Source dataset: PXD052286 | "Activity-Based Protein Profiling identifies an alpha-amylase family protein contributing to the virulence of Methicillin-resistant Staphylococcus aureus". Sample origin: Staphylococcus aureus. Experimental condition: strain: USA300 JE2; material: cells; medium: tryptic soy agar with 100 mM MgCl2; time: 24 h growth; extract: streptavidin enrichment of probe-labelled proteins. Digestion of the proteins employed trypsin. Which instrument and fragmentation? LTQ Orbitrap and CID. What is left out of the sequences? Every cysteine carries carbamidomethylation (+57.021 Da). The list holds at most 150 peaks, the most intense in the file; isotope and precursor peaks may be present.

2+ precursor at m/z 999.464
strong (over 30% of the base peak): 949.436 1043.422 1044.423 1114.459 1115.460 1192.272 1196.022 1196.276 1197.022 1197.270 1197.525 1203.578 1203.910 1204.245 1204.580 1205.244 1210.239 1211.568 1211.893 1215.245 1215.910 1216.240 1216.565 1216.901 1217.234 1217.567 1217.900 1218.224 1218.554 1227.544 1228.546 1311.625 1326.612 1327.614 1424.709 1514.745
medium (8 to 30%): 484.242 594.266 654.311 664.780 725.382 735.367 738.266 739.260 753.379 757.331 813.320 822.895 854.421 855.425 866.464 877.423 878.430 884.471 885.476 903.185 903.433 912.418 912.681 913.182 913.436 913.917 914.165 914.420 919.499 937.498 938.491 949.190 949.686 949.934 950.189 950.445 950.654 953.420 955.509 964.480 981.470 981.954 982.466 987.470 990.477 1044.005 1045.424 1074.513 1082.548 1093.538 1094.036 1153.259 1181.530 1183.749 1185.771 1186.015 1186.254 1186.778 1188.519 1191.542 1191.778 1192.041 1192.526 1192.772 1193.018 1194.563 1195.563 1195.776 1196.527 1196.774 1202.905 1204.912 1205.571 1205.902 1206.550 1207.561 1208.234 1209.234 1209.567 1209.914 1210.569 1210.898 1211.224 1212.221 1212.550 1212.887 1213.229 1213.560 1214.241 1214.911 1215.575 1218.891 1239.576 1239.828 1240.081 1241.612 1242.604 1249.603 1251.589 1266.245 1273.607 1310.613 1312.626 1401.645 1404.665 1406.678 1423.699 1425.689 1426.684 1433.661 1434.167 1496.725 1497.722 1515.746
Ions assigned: y6 (594.266) | y7 +Y (757.331) | y10 +GND (1043.422) | y11 +A (1114.459) | y12 +L (1227.544) | y13 +V (1326.612) | y14 +V (1425.689) | y18^2 (877.423) | b9 (884.471) | b10 +A (955.509) | b13 +GND (1241.612) | b14 +Y (1404.665) | b7-18 (654.311) | b8-18 (753.379) | b9-18 (866.464) | b10-18 (937.498) | b9 13C (885.476) | y10 13C (1044.423) | y10 13C2 (1045.424) | y11 13C (1115.460) | y12 13C (1228.546) | b13 13C (1242.604) | y13 13C (1327.614) | y14 13C (1426.684)
Possible sequences:
* EDGTGLVVLAGNDYGMGSSR | strong
Molecular formula: C82H132N24O32S
Theoretical neutral mass: 1996.9160 Da
Intensity explained: 18%
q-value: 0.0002
Species: Staphylococcus aureus
Observed mass: 1996.913 Da
Stretches of unproven order: E1-D2, G3-L6, G11-D13, G15-R20